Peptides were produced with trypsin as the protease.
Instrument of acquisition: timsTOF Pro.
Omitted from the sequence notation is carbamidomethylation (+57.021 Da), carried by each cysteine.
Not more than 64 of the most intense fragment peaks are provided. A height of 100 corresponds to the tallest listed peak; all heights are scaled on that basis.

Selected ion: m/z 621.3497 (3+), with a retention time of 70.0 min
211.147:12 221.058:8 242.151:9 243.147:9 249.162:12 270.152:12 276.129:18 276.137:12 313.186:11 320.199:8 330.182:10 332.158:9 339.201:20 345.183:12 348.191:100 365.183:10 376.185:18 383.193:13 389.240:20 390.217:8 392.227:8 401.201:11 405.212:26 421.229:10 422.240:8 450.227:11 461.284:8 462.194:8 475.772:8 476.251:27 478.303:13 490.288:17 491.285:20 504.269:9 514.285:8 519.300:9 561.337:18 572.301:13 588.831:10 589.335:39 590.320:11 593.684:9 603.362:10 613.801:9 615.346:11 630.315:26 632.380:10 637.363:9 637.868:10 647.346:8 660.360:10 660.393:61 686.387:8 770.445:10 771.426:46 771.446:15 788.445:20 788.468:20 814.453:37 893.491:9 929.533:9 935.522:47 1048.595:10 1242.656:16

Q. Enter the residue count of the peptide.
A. It has 16 residues.

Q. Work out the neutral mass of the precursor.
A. 1861.027 Da, i.e. (m/z − 1.00728) × 3.

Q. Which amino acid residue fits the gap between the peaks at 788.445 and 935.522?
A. Between the peaks lies a gap of 147.077, matching phenylalanine (F), for which the residue mass is 147.068.

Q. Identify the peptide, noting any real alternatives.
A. LAYLQPQLFQGLTELK [0.99]

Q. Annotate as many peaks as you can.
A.
242.151	internal-LQ
320.199	a3
330.182	b3-H2O
339.201	internal-LQP
348.191	b3
389.240	y3
401.201	internal-GLTE
405.212	internal-YLQ
461.284	b4
476.251	internal-AYLQ
490.288	y4
561.337	a5
572.301	b5-NH3
588.831	y10²⁺
589.335	b5
603.362	y5
615.346	prec-H2O³⁺
637.363	y11²⁺
637.868	y11²⁺ M+1
660.393	y6
686.387	b6
770.445	y7-H2O
771.426	y7-NH3
788.445	y7
814.453	b7
935.522	y8
1048.595	y9
1242.656	b11-NH3

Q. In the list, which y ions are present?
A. y3, y4, y5, y6, y7, y8, y9, y10 and y11.